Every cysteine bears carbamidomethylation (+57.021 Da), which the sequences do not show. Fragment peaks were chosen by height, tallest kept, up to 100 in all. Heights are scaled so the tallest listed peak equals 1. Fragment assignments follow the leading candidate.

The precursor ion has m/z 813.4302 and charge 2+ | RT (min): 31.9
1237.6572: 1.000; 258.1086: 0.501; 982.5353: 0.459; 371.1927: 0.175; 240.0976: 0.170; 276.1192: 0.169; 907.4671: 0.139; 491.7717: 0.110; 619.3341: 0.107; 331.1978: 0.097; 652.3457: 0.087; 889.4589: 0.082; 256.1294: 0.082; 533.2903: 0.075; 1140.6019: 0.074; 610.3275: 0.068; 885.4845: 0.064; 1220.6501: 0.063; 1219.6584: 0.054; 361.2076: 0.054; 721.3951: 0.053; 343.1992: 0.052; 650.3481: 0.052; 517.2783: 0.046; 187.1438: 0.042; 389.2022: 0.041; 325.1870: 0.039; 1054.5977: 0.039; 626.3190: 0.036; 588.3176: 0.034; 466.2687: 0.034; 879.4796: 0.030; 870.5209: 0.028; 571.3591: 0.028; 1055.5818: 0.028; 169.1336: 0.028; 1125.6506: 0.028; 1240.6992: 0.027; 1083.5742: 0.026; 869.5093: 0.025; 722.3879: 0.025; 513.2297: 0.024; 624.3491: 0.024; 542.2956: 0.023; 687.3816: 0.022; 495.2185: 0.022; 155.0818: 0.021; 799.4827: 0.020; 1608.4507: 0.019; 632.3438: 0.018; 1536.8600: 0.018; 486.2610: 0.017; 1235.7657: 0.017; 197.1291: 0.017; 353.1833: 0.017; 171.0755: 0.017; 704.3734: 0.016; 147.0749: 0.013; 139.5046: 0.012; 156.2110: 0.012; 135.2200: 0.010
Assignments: 147.0749 [a2] | 155.0818 [PG internal] | 256.1294 [PGT internal] | 258.1086 [b3-H2O] | 276.1192 [b3] | 331.1978 [y3] | 353.1833 [PGTP internal] | 361.2076 [a4] | 371.1927 [b4-H2O] | 389.2022 [b4] | 466.2687 [PPTVA internal] | 486.2610 [b5] | 491.7717 [y9++] | 517.2783 [y4] | 533.2903 [y10-H2O++] | 542.2956 [y10++] | 588.3176 [y5] | 610.3275 [y12-H2O++] | 619.3341 [y12++] | 626.3190 [b7-H2O] | 652.3457 [PPTVAW internal] | 687.3816 [y6] | 885.4845 [y8] | 982.5353 [y9] | 1083.5742 [y10] | 1140.6019 [y11] | 1219.6584 [y12-H2O] | 1237.6572 [y12]
Hits: {"SSTIPGTPPTVAWPSK": "confident"}
Mods: none; Formula: C74H116N18O23; Precursor error: -0.1 ppm; Share of listed intensity explained: 74%; Cleavages seen: 10 of 15; From protein: D-alanyl-D-alanine carboxypeptidase (FEAC_08450, A0A0D8FWD0); Taxon: Ferrimicrobium acidiphilum

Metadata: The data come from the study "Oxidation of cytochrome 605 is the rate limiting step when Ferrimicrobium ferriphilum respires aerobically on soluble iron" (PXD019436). Sample organism: Ferrimicrobium acidiphilum DSM 19497. Experimental condition: strain: DSM 19497; material: cells. Protease for the digest: trypsin. MS2 spectra: HCD, acquired on Orbitrap Fusion.